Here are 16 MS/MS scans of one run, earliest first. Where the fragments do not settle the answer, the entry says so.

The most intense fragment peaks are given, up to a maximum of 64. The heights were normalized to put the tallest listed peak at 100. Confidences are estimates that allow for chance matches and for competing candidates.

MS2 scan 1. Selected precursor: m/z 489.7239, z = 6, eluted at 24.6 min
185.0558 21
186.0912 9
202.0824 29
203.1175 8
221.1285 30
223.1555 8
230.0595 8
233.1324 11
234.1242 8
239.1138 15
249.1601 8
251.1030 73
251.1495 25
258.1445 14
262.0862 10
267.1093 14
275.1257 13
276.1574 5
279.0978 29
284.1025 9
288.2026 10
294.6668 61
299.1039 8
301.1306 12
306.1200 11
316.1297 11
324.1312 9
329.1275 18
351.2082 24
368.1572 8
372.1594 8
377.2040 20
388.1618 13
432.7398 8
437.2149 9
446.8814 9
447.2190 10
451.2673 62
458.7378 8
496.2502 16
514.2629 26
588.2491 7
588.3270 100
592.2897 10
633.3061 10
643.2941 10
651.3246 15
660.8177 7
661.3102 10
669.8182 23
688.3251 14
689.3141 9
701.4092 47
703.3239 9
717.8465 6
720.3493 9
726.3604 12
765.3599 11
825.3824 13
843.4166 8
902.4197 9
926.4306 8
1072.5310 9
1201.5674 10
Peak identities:
* 185.0558 = b2-NH3
* 202.0824 = b2
* 258.1445 = y2-H2O
* 276.1574 = y2
* 306.1200 = int HEG-H2O
* 324.1312 = int HEG
* 368.1572 = int HTE
* 377.2040 = y3
* 388.1618 = b3
* 437.2149 = int LHEG
* 446.8814 = y11(3+)
* 447.2190 = y11(3+) isotope
* 496.2502 = y4-H2O
* 514.2629 = y4
* 588.2491 = b5
* 592.2897 = y10-H2O(2+)
* 633.3061 = y5-H2O
* 651.3246 = y5
* 660.8177 = y11-H2O(2+)
* 661.3102 = y11-NH3(2+)
* 669.8182 = y11(2+)
* 717.8465 = y12-NH3(2+)
* 726.3604 = y12(2+)
* 765.3599 = y6
* 902.4197 = y7
* 1072.5310 = y9
* 1201.5674 = y10
Candidate peptides:
1. SNWEAGNT(fo)FTC(cam)SVLHEGLHNHHTEK (0.30)
2. SNWEAGNTFT(fo)C(cam)SVLHEGLHNHHTEK (0.30)
3. SNWEAGNTFTC(cam)S(fo)VLHEGLHNHHTEK (0.30)
The peaks do not settle the modification site.
Measured neutral mass: 2932.300 Da

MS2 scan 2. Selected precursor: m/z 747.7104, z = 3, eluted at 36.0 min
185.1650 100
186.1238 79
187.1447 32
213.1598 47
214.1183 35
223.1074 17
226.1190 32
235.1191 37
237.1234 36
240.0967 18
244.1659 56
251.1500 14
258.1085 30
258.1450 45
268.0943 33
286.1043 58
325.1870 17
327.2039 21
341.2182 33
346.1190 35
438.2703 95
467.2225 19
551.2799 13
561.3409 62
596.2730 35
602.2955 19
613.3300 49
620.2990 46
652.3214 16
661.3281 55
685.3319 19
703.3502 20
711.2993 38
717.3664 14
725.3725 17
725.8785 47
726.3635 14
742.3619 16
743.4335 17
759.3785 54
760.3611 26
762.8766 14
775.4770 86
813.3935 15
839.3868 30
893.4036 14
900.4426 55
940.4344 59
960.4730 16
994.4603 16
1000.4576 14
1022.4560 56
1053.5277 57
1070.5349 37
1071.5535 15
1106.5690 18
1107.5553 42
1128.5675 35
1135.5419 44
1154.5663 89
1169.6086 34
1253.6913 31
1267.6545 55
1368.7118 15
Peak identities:
* 185.1650 = a2
* 213.1598 = b2
* 258.1450 = y2-NH3
* 327.2039 = b3
* 346.1190 = int NAC(cam)
* 551.2799 = y4
* 685.3319 = b12(2+)
* 725.3725 = b7-NH3
* 742.3619 = y6-NH3
* 759.3785 = y6
* 893.4036 = b8
* 994.4603 = a9
* 1022.4560 = b9
* 1106.5690 = y9
* 1135.5419 = b10
Candidate peptides:
1. LVNAC(cam)LAEELPHIHAFEQK with a sodium ion in place of a proton (+21.982 Da); the site is not settled (0.40)
Measured neutral mass: 2240.109 Da

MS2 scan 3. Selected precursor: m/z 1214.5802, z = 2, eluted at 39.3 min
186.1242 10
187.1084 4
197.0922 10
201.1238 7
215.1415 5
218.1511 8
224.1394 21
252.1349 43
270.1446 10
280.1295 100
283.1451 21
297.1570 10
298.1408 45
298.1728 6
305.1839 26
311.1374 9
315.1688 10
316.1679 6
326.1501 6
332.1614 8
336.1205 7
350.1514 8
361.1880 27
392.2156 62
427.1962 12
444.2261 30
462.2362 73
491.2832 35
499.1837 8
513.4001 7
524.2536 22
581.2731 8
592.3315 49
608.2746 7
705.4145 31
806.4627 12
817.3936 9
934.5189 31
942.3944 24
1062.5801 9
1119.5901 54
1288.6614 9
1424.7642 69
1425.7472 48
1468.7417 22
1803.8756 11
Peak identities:
* 187.1084 = a2
* 197.0922 = b2-H2O
* 201.1238 = y2-NH3
* 218.1511 = y2
* 305.1839 = y3
* 336.1205 = int DYG
* 392.2156 = y4
* 491.2832 = y5
* 592.3315 = y6
* 705.4145 = y7
* 806.4627 = y8
Candidate peptides:
1. VDYGTNYDYWGQGTTLTVSSAK as its M+2 isotope (0.80)
2. VDYGTN(deam)YDYWGQGTTLTVSSAK as its M+1 isotope (0.05)
Deamidation and a 13C precursor both add about 1 Da.
Measured neutral mass: 2427.146 Da (M+2 peak)

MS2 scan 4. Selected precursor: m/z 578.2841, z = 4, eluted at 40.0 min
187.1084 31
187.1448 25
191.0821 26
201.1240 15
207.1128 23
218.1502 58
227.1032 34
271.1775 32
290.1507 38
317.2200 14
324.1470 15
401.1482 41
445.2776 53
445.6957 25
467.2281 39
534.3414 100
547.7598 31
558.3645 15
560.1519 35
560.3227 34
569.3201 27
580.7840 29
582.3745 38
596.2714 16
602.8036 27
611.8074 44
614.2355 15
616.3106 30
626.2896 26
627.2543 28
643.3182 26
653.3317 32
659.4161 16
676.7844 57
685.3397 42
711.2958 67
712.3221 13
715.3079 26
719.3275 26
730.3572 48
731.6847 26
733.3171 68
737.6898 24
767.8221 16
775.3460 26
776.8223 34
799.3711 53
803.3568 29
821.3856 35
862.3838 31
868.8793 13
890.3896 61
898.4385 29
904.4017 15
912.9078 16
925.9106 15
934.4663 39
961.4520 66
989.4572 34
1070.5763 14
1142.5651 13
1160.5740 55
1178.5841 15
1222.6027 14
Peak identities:
* 187.1084 = b2
* 201.1240 = y2-NH3
* 218.1502 = y2
* 317.2200 = y3
* 445.2776 = y5
* 558.3645 = y6
* 602.8036 = y12-H2O(2+)
* 611.8074 = y12(2+)
* 659.4161 = y7
* 676.7844 = b12(2+)
* 733.3171 = b13(2+)
* 737.6898 = y21(3+)
* 961.4520 = a9
* 989.4572 = b9
* 1222.6027 = y12
Candidate peptides:
1. VSSGRDLNC(cam)VPEIADTLGAVAK plus a calcium ion in place of two protons (+37.947 Da), site not determined (0.90)
Taxon: Homo sapiens
Measured neutral mass: 2309.107 Da

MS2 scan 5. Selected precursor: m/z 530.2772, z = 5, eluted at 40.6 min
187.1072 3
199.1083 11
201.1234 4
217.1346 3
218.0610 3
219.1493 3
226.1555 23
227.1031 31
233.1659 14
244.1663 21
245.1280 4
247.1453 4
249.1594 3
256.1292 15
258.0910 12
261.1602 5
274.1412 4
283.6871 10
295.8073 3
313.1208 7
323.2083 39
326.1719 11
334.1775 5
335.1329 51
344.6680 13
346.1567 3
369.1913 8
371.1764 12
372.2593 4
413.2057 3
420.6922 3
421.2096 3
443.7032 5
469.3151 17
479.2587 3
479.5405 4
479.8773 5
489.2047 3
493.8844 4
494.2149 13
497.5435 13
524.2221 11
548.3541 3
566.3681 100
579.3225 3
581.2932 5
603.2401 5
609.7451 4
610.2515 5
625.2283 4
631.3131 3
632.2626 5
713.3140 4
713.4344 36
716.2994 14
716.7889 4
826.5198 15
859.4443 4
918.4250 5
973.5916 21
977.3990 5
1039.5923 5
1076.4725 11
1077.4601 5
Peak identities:
* 218.0610 = b2
* 226.1555 = y2-H2O
* 244.1663 = y2
* 256.1292 = int VSS-H2O
* 274.1412 = int VSS
* 283.6871 = y5(2+)
* 323.2083 = int PPK
* 326.1719 = int VPE
* 334.1775 = int SVF
* 346.1567 = b3
* 371.1764 = int PC(cam)I
* 372.2593 = y3
* 413.2057 = int PEVS
* 421.2096 = int SSVF
* 469.3151 = y4
* 489.2047 = b8(2+)
* 566.3681 = y5
* 603.2401 = b5
* 713.4344 = y6
* 826.5198 = y7
* 973.5916 = y8
* 977.3990 = b8
* 1076.4725 = b9
Candidate peptides:
1. GC(cam)KPC(cam)IC(cam)TVPEVSSVFIFPPKPK (0.99)
Formula: C120H191N29O32S3
Measured neutral mass: 2646.350 Da

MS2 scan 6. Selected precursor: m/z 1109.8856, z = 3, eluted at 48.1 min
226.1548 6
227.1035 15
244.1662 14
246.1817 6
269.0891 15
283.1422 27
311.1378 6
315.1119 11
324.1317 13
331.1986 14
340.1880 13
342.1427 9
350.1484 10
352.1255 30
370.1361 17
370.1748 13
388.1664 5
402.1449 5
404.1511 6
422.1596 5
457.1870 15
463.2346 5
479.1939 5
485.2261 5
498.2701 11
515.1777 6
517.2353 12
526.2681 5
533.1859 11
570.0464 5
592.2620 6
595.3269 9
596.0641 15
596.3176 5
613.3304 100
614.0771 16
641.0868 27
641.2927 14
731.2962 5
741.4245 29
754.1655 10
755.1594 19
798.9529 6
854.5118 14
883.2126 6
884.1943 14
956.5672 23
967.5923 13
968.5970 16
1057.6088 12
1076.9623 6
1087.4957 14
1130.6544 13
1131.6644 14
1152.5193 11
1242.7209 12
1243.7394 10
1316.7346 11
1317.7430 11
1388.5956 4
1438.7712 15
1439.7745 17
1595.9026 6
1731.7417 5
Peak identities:
* 246.1817 = y2
* 479.1939 = b9-NH3(2+)
* 731.2962 = b7-NH3
* 956.5672 = y8
* 1057.6088 = y9
* 1087.4957 = b10
* 1242.7209 = y11
* 1388.5956 = b12
* 1595.9026 = y15
* 1731.7417 = b15
Candidate peptides:
1. SKPGC(cam)SMPEIWDVEDPANAGKTPLC(cam)NLLVK as its M+1 isotope (0.60)
Measured neutral mass: 3326.635 Da (M+1 peak)

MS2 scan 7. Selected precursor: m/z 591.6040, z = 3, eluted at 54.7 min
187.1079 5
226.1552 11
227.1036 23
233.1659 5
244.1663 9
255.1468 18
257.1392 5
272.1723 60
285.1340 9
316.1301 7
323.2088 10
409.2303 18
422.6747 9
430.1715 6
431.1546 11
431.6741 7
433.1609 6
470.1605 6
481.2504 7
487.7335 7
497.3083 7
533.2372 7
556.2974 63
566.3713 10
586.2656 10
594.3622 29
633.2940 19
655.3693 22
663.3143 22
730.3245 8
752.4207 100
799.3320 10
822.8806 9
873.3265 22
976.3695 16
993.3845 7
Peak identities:
* 255.1468 = y2-NH3
* 257.1392 = int FH-CO
* 272.1723 = y2
* 285.1340 = int FH
* 316.1301 = b3-NH3
* 409.2303 = y3
* 470.1605 = b4
* 556.2974 = y4
* 655.3693 = y5
* 730.3245 = b6
* 752.4207 = y6
* 822.8806 = y13(2+)
* 873.3265 = b7-NH3
Candidate peptides:
1. QGFDFLC(cam)MPVFHPR with a sodium ion in place of a proton (+21.982 Da) (unlocalised) (0.90)
Taxon: Homo sapiens
Measured neutral mass: 1771.790 Da

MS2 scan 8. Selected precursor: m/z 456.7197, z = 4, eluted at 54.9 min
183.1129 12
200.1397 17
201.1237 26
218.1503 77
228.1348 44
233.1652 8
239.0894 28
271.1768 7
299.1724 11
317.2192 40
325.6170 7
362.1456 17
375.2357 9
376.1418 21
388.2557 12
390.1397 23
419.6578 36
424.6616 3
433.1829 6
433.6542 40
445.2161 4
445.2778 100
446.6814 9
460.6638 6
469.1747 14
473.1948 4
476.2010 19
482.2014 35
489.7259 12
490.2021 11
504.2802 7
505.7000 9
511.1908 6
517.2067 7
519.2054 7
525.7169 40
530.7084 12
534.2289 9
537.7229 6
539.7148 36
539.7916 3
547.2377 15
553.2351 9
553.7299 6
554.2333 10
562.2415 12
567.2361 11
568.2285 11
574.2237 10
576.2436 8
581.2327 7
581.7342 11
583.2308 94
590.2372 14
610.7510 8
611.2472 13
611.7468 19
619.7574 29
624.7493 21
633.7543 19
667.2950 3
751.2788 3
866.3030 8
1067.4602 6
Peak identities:
* 200.1397 = y2-H2O
* 201.1237 = a2
* 218.1503 = y2
* 228.1348 = int GAV
* 299.1724 = int GAVA
* 317.2192 = y3
* 388.2557 = y4
* 445.2778 = y5
* 866.3030 = b7
Candidate peptides:
1. DLNC(cam)VPEIADTLGAVAK with a calcium ion in place of two protons (+37.947 Da) (unlocalised) (0.40)
Measured neutral mass: 1822.850 Da

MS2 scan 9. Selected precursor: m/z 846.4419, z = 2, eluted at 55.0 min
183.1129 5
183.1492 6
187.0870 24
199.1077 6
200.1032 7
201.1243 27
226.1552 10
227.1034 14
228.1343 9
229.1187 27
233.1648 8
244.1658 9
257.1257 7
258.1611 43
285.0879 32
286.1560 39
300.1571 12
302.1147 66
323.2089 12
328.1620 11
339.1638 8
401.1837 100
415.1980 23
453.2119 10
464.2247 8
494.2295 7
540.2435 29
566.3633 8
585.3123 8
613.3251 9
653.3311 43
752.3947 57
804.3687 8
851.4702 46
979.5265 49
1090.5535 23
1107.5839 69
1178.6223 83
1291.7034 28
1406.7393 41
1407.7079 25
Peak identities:
* 183.1129 = int LS-H2O
* 200.1032 = int AQ
* 201.1243 = int LS
* 228.1343 = int QV
* 229.1187 = int DL
* 257.1257 = int QQ
* 258.1611 = a2
* 286.1560 = b2
* 300.1571 = int DLA
* 302.1147 = int WD
* 328.1620 = int AQQ
* 401.1837 = b3
* 415.1980 = int WDL
* 453.2119 = y3
* 540.2435 = y4
* 585.3123 = b5
* 653.3311 = y5
* 752.3947 = y6
* 851.4702 = y7
* 979.5265 = y8
* 1090.5535 = y9-NH3
* 1107.5839 = y9
* 1178.6223 = y10
* 1291.7034 = y11
* 1406.7393 = y12
Candidate peptides:
1. VWDLAQQVVLSS(fo)YR (0.80)
2. VWDLAQQVVLS(fo)SYR (0.05)
The peaks do not settle the modification site.
Taxon: Homo sapiens
Measured neutral mass: 1690.869 Da

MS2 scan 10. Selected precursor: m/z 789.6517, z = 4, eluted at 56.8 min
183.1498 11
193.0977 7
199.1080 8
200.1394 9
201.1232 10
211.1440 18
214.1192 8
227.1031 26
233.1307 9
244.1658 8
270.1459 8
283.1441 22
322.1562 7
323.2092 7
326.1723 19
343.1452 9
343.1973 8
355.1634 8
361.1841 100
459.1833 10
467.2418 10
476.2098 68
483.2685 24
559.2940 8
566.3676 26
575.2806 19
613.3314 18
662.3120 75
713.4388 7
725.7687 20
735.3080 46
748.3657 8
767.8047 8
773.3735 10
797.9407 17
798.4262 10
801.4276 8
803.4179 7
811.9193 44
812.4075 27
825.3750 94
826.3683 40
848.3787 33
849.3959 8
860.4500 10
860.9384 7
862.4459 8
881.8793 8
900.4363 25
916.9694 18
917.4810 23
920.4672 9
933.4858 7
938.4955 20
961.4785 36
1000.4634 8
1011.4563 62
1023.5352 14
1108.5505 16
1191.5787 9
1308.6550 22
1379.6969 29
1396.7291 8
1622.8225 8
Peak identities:
* 183.1498 = int PI-CO
* 200.1394 = int AK
* 201.1232 = int TV
* 211.1440 = int PI
* 214.1192 = int VN
* 326.1723 = int DPI
* 361.1841 = y3
* 459.1833 = y4-NH3
* 476.2098 = y4
* 575.2806 = y5
* 662.3120 = y6
* 735.3080 = b6
* 811.9193 = b14(2+)
* 825.3750 = y7
* 860.4500 = b15(2+)
* 933.4858 = a8
* 961.4785 = b8
* 1011.4563 = y8
* 1023.5352 = b18(2+)
* 1108.5505 = b9
* 1191.5787 = b10-H2O
* 1308.6550 = b11
* 1379.6969 = b12
* 1622.8225 = b14
Candidate peptides:
1. YNREGDLLFTVAKDPIVNVWYSVN(deam)GER (0.99)
Formula: C143H215N37O44
Taxon: Homo sapiens
Measured neutral mass: 3154.578 Da

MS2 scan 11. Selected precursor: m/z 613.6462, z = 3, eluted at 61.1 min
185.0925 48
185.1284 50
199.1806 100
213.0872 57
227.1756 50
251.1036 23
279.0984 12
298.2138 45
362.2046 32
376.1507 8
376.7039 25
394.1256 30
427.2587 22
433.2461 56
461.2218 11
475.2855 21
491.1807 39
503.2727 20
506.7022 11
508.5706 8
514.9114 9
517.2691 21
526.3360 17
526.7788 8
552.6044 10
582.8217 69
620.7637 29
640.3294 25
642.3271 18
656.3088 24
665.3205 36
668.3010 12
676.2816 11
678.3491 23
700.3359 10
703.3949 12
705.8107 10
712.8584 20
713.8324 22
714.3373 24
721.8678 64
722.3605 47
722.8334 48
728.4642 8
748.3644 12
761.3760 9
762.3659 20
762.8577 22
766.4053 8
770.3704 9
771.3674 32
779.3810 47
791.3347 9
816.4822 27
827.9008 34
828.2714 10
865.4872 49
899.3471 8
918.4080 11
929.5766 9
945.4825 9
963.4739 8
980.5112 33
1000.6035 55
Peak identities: none
Candidate peptides: none found
Measured neutral mass: 1837.917 Da

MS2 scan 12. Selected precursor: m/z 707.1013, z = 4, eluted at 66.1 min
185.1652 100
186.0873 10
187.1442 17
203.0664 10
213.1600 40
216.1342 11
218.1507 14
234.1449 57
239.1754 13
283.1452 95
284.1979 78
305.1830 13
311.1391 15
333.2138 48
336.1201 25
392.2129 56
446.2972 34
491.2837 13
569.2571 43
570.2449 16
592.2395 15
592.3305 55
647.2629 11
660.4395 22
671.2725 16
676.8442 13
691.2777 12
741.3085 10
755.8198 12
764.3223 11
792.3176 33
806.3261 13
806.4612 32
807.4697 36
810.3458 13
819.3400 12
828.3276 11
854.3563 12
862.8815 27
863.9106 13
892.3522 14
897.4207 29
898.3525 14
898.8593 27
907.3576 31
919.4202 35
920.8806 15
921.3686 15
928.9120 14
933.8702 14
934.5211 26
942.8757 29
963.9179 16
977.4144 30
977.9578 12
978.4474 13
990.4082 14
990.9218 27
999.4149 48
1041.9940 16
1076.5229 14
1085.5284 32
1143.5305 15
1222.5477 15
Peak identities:
* 216.1342 = y2-H2O
* 234.1449 = y2
* 284.1979 = b3
* 333.2138 = y3
* 446.2972 = y4
* 660.4395 = y6
* 863.9106 = y14(2+)
* 919.4202 = y15-H2O(2+)
* 977.9578 = y16(2+)
* 1041.9940 = y18(2+)
* 1076.5229 = y19-H2O(2+)
* 1085.5284 = y19(2+)
Candidate peptides:
1. GILVASDSGAVELWELDENETLIVSK + a calcium ion in place of two protons (+37.947 Da) (site open) (0.40)
Measured neutral mass: 2824.376 Da

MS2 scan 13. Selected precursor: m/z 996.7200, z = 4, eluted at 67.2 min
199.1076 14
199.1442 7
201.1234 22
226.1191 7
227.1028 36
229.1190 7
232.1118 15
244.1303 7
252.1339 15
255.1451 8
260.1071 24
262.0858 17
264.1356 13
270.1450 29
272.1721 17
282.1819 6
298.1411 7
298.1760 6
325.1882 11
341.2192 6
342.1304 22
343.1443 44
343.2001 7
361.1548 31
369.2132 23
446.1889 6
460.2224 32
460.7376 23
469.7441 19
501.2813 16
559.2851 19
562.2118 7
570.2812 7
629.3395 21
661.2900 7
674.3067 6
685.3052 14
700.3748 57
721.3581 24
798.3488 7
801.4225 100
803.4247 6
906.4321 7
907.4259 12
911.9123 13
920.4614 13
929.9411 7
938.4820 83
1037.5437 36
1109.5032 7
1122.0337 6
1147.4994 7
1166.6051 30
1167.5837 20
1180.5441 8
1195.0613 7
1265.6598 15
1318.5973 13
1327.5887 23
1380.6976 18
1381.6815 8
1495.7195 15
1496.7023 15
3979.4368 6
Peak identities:
* 199.1076 = int PE-CO
* 199.1442 = int VV
* 201.1234 = b2
* 226.1191 = int QP
* 227.1028 = int PE
* 229.1190 = int EV
* 232.1118 = int C(cam)V-CO
* 244.1303 = int KD
* 255.1451 = y2-NH3
* 260.1071 = int C(cam)V
* 262.0858 = int TC(cam)
* 272.1721 = y2
* 342.1304 = int DPE
* 343.1443 = b3-H2O
* 361.1548 = b3
* 446.1889 = int SKDD
* 460.2224 = b4
* 460.7376 = y8-H2O(2+)
* 469.7441 = y8(2+)
* 501.2813 = y4
* 559.2851 = b5
* 570.2812 = b10(2+)
* 629.3395 = y5
* 685.3052 = b12(2+)
* 700.3748 = y6
* 721.3581 = y18(3+)
* 798.3488 = b14(2+)
* 801.4225 = y7
* 906.4321 = b8-H2O
* 911.9123 = b16(2+)
* 920.4614 = y8-H2O
* 938.4820 = y8
* 1037.5437 = y9
* 1109.5032 = y28(3+)
* 1166.6051 = y10
* 1195.0613 = y20(2+)
* 1265.6598 = y11
* 1380.6976 = y12
* 1495.7195 = y13
Candidate peptides:
1. VTC(cam)VVVDISKDDPEVQFSWFVDDVEVHTAQTQPR plus a potassium ion in place of a proton (+37.956 Da), site not determined (0.90)
Measured neutral mass: 3982.851 Da

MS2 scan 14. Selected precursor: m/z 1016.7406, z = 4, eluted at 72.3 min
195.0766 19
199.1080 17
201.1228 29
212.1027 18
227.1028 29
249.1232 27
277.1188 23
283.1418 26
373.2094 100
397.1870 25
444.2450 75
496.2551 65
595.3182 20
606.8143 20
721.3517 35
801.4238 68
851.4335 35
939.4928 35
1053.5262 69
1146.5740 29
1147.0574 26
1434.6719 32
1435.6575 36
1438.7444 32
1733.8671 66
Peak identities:
* 195.0766 = b2-NH3
* 199.1080 = int PE-CO
* 201.1228 = int VT
* 212.1027 = b2
* 227.1028 = int PE
* 249.1232 = int FE-CO
* 277.1188 = int FE
* 283.1418 = int PNA
* 373.2094 = y3
* 397.1870 = b4
* 444.2450 = y4
* 496.2551 = b5
* 595.3182 = b6
* 1434.6719 = y12
* 1733.8671 = y15
Candidate peptides:
1. NPNAVVTLENWQFEEWGSQVTVVSSDMREWVAPEK as its M+2 isotope (0.25)
2. NPNAVVTLENWQFEEWGSQ(deam)VTVVSSDMREWVAPEK as its M+1 isotope (0.20)
3. NPNAVVTLEN(deam)WQFEEWGSQVTVVSSDMREWVAPEK as its M+1 isotope (0.15)
Deamidation and a 13C precursor both add about 1 Da.
Measured neutral mass: 4062.933 Da (M+2 peak)

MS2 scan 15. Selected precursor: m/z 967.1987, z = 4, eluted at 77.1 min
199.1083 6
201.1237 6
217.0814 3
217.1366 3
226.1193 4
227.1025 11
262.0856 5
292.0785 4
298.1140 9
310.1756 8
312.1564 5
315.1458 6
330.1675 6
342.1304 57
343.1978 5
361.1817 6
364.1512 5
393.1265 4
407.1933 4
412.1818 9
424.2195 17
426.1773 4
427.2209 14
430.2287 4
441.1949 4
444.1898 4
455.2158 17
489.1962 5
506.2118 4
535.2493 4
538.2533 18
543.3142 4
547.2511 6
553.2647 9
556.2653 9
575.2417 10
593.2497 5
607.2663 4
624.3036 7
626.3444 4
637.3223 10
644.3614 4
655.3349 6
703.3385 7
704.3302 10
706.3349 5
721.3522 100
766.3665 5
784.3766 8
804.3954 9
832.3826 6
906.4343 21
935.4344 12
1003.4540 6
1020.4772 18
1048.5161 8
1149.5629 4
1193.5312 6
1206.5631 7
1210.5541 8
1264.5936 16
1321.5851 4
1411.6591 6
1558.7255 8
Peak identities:
* 201.1237 = int SL
* 217.0814 = int TD
* 226.1193 = b2-H2O
* 227.1025 = b2-NH3
* 262.0856 = int TC(cam)
* 292.0785 = int C(cam)M
* 310.1756 = y2
* 312.1564 = int ITD-H2O
* 315.1458 = int WQ
* 330.1675 = int ITD
* 342.1304 = int PED
* 343.1978 = b3
* 361.1817 = y6(2+)
* 364.1512 = int TDF
* 393.1265 = int TC(cam)M
* 407.1933 = y3-NH3
* 412.1818 = int PAEN
* 424.2195 = y3
* 426.1773 = int EWQ-H2O
* 430.2287 = b4
* 444.1898 = int EWQ
* 455.2158 = int PEDI
* 489.1962 = int FPED
* 506.2118 = int LTC(cam)M
* 535.2493 = y4-H2O
* 543.3142 = b5
* 553.2647 = y4
* 556.2653 = int PEDIT
* 607.2663 = y5-NH3
* 624.3036 = y5
* 626.3444 = b6-H2O
* 644.3614 = b6
* 655.3349 = int PEDITV
* 703.3385 = y6-H2O
* 704.3302 = y6-NH3
* 706.3349 = b12(2+)
* 721.3522 = y6
* 804.3954 = b7
* 832.3826 = y7-NH3
* 906.4343 = y8
* 935.4344 = b8
* 1003.4540 = y9-NH3
* 1020.4772 = y9
* 1048.5161 = b9
* 1149.5629 = b10
* 1193.5312 = y10-NH3
* 1210.5541 = y10
* 1264.5936 = b11
* 1321.5851 = y11-NH3
* 1411.6591 = b12
* 1558.7255 = b13
Candidate peptides:
1. DKVSLTC(cam)MITDFFPEDITVEWQW(kyn)NGQPAENYK (0.85)
Formula: C173H253N41O56S2
Measured neutral mass: 3864.766 Da

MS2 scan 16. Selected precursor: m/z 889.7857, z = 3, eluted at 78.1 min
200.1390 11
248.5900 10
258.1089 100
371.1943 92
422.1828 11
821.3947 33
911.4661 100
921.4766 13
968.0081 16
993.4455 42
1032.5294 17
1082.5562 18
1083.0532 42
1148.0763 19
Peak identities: none
Candidate peptides: unassigned
Measured neutral mass: 2666.335 Da

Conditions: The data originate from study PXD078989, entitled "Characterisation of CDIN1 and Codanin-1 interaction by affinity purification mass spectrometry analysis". Sample origin: Homo sapiens. The study asks which proteins interact with endogenous CDIN1, a protein mutated in congenital dyserythropoietic anaemia type I, in an erythroid cell line. It also characterises the CDIN1–Codanin-1 complex as an RNA nuclease. Affinity purification mass spectrometry used HUDEP-2 cells with endogenously 3xFLAG-tagged CDIN1, compared against untagged wild-type cells. The sample: strain: HUDEP-2. Enzyme used for proteolysis: trypsin. Fragment spectra were generated by HCD and measured on Q Exactive.